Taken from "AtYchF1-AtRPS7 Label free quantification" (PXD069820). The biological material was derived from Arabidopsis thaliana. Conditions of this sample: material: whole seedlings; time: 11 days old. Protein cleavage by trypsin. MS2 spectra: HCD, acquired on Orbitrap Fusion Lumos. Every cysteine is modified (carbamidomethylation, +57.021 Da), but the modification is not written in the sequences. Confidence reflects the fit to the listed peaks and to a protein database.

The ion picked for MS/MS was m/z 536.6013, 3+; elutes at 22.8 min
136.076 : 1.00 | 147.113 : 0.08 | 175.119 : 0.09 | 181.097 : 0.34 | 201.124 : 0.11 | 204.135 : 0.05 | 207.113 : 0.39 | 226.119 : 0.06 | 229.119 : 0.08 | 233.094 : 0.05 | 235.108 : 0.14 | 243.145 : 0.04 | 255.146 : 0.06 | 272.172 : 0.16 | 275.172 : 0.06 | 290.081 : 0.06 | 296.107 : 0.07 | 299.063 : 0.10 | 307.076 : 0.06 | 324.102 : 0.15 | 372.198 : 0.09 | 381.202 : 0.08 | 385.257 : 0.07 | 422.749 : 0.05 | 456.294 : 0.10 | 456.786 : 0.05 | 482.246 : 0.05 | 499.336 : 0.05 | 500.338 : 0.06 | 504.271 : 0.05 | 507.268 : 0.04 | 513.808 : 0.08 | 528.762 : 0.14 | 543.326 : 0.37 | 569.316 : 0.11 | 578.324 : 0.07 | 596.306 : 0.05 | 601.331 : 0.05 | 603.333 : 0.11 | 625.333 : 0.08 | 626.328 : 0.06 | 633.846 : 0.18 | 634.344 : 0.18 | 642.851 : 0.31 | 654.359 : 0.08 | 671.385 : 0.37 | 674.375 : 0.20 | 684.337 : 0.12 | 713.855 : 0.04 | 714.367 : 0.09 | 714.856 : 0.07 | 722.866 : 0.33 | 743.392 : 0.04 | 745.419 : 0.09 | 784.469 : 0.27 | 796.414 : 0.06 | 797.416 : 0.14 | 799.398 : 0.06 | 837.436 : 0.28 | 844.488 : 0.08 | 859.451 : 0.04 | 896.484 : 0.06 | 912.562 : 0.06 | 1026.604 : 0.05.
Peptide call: YCEENKLQSALPR (high)
Formula: C68H110N20O23S; Calculated mass: 1606.7773 Da; Mass error: +2.9 ppm; Intensity explained: 53%; Source protein: Obg-like ATPase 1 (YchF1, Q9SA73); Position in protein: 281-293; Taxon: Arabidopsis thaliana
Fragment matches: 136.076 is immonium Y | 175.119 is y(1) | 243.145 is internal-NK | 255.146 is y(2)-NH3 | 272.172 is y(2) | 290.081 is internal-CE | 296.107 is a(2) | 324.102 is b(2) | 385.257 is y(3) | 456.294 is y(4) | 456.786 is y(8)^2 | 482.246 is y(12)^3 | 513.808 is y(9)^2 | 543.326 is y(5) | 578.324 is y(10)^2 | 633.846 is y(11)-H2O^2 | 634.344 is y(11)-H2O^2 isotope | 642.851 is y(11)^2 | 654.359 is y(6)-NH3 | 671.385 is y(6) | 713.855 is y(12)-H2O^2 | 722.866 is y(12)^2 | 784.469 is y(7) | 912.562 is y(8) | 1026.604 is y(9)